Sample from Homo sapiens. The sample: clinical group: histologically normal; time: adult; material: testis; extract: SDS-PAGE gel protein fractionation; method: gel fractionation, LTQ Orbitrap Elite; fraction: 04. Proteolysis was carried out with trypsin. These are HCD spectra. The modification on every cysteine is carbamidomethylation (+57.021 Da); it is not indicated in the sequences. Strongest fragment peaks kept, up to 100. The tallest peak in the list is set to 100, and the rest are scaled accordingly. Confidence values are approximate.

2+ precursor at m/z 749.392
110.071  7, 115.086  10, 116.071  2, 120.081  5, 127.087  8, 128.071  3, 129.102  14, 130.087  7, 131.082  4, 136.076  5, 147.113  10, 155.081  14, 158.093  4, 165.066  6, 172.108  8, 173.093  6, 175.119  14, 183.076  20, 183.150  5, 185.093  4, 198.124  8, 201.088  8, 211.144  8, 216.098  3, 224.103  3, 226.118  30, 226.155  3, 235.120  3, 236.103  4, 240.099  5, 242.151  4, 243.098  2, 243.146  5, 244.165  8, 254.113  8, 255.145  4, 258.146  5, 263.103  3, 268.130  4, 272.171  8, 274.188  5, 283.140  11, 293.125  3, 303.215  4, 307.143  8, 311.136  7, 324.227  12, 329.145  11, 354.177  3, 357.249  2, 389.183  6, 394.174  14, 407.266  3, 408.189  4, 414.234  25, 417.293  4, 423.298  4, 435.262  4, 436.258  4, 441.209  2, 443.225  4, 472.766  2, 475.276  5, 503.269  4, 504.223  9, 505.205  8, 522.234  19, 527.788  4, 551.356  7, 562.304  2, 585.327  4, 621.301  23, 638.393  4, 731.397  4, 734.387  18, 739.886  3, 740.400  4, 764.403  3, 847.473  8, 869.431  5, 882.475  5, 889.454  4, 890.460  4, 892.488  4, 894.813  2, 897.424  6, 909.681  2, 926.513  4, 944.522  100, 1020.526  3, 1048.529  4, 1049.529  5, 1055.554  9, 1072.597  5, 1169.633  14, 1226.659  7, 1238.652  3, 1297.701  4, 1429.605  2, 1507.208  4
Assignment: (ac)-ASAGPQPLLVQSCK
Estimated probability: 0.99
Chemical formula: C64H108N18O21S
Calculated mass: 1496.7657 Da
Explained intensity: 63%
Cleavages seen: 12 of 13
Protein match: Talin-1 (TLN1, Q9Y490)
Position in protein: 944-957
Annotated peaks: 127.087 is int(GP-28), 129.102 is y1-18, 130.087 is y1-17, 147.113 is y1, 155.081 is int(GP), 173.093 is a2, 183.076 is b2-18, 183.150 is int(PL-28), 198.124 is int(PQ-28), 201.088 is b2, 211.144 is int(PL), 216.098 is int(QS), 226.118 is int(PQ), 254.113 is b3-18, 283.140 is int(GPQ), 307.143 is y2, 311.136 is b4-18, 324.227 is int(PLL), 329.145 is b4, 354.177 is int(AGPQ), 394.174 is y3, 408.189 is b5-18, 423.298 is int(PLLV), 436.258 is int(PQPL), 472.766 is y8^2, 504.223 is y4-18, 505.205 is y4-17, 522.234 is y4, 527.788 is y9-18^2, 551.356 is int(PLLVQ), 585.327 is y10^2, 621.301 is y5, 734.387 is y6, 764.403 is b8, 847.473 is y7, 926.513 is y8-18, 944.522 is y8, 1055.554 is y9-17, 1072.597 is y9, 1169.633 is y10, 1226.659 is y11, 1297.701 is y12